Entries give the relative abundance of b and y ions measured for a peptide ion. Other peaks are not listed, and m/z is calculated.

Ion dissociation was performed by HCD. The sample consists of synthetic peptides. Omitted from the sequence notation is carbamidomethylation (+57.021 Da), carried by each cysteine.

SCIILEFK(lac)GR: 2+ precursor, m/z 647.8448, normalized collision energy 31
175.119   761 y1
432.257   251 y3
579.325   621 y4
587.322   168 b5
708.367   833 y5
821.452   999 y6
863.433   72 b7
934.536   992 y7
1047.620   722 y8

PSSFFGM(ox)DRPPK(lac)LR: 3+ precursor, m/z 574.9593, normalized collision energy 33
175.119   301 y1
185.092   238 b2
272.124   88 b3
288.203   51 y2
341.716   24 y5^2
419.193   25 b4
419.767   453 y6^2
477.280   31 y7^2
488.319   71 y3
550.798   18 y8^2
579.308   278 y9^2
585.372   29 y4
652.843   305 y10^2
682.425   279 y5
726.377   198 y11^2
769.893   555 y12^2
770.318   18 b7
813.409   999 y13^2
838.526   16 y6

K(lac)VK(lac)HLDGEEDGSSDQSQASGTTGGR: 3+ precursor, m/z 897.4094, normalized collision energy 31
175.119   293 y1
289.162   166 y3
300.192   58 b2
375.729   41 b5^2
390.210   149 y4
491.257   77 y5
500.308   160 b3
525.252   18 y11^2
548.279   612 y6
590.796   199 b9^2
635.311   999 y7
676.820   75 b11^2
706.348   629 y8
720.336   78 b12^2
750.451   65 b5
821.366   35 b14^2
834.406   638 y9
865.478   59 b6
921.438   203 y10
922.499   22 b7
928.911   56 b16^2
1049.497   52 y11
1051.542   117 b8
1164.524   68 y12
1180.584   210 b9
1251.556   59 y13
1352.633   117 b11
1395.609   24 y15
1439.665   51 b12